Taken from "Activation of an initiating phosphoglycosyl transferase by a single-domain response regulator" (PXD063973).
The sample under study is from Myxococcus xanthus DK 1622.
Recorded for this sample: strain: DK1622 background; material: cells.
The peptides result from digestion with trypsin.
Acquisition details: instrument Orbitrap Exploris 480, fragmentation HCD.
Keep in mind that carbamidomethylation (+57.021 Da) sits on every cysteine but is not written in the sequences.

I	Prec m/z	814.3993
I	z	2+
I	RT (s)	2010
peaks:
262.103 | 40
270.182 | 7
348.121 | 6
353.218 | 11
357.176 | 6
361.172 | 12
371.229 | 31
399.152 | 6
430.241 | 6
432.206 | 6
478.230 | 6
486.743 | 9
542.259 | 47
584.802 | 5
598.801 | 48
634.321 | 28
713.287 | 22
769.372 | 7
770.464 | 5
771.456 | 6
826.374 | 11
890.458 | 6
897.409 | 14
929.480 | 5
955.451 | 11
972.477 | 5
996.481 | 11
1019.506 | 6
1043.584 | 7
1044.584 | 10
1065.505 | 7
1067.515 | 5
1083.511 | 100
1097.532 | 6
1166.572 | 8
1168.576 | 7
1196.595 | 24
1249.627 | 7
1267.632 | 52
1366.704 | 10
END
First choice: VGITPEGDWQIAVAGD
Assignment confidence: 99%
PTMs: none
Monoisotopic mass: 1626.7890 Da
Precursor mass error: -3.0 ppm
Matched intensity: 56%
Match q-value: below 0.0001
From protein: Uncharacterized protein (MXAN_5162, Q1D208)
Organism: Myxococcus xanthus
Observed mass: 1626.784 Da
Stretches of unproven order: V1-I3, P5-D8, A14-D16
Marked peaks:
| m/z | ion |
|---|---|
| 1083.511 | b10 |
| 1267.632 | b12 |
| 262.103 | y3 |
| 371.229 | b4 |
| 1196.595 | b11 |
| 713.287 | int(PEGDWQ) |
| 361.172 | y4 |
| 955.451 | b9 |
| 353.218 | b4-H2O |
| 1366.704 | b13 |
| 270.182 | b3 |
| 769.372 | b8 |
| 1249.627 | b12-H2O |
| 1065.505 | b10-H2O |
| 432.206 | y5 |
| 399.152 | int(PEGD) |
Looks chimeric with: SEMLFEASLEDISR (2+, m/z 813.89): b3 348.121, y8 890.458, y9 1019.506, y10 1166.572